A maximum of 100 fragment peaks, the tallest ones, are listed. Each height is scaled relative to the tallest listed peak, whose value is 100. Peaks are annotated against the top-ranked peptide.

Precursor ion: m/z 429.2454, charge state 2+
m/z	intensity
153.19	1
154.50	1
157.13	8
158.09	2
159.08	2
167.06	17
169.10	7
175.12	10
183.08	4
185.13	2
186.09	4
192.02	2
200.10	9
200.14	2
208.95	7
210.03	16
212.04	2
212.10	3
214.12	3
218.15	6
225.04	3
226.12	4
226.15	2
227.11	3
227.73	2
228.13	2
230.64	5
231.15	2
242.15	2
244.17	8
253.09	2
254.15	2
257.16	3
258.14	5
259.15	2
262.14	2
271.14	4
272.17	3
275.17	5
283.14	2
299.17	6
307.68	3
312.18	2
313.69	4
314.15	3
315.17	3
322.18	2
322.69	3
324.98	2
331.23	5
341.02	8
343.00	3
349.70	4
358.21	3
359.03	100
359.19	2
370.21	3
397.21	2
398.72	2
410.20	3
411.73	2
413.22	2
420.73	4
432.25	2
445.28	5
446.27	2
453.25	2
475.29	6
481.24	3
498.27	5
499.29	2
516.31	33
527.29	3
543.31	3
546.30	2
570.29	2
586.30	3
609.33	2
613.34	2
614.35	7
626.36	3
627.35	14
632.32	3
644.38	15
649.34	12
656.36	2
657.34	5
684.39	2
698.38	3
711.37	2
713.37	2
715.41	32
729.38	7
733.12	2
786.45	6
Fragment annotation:
y2 +AK: 218.15
y3 +L: 331.23
y4 +N: 445.28
y5 +A: 516.31
y6 +Q: 644.38
y6²⁺: 322.69
y7 +A: 715.41
y7²⁺: 358.21
y8 +A: 786.45
b3 +AAA: 214.12
b5 +QA: 413.22
y2-H2O: 200.14
y5-NH3: 499.29
y6-NH3: 627.35
y7-NH3: 698.38
y7-NH3²⁺: 349.70
prec-NH3²⁺: 420.73
internal AAQ: 271.14
internal ANL: 299.17
internal QAN: 314.15
internal ANLA: 370.21
Call: AAAQANLAK
Estimated probability: 0.99
Modified residues: none | Formula: C36H64N12O12 | Mass error: -0.5 ppm | Matched intensity: 30% | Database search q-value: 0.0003 | Measured neutral mass: 856.476 Da

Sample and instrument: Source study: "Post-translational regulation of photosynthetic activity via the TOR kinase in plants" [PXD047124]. The sample analysed here came from Nicotiana benthamiana. Experimental condition: material: leaf; treatment: biotin labelling; extract: streptavidin enrichment of biotinylated proteins. The peptides come from proteins digested with trypsin. Which instrument and fragmentation? Q Exactive and HCD.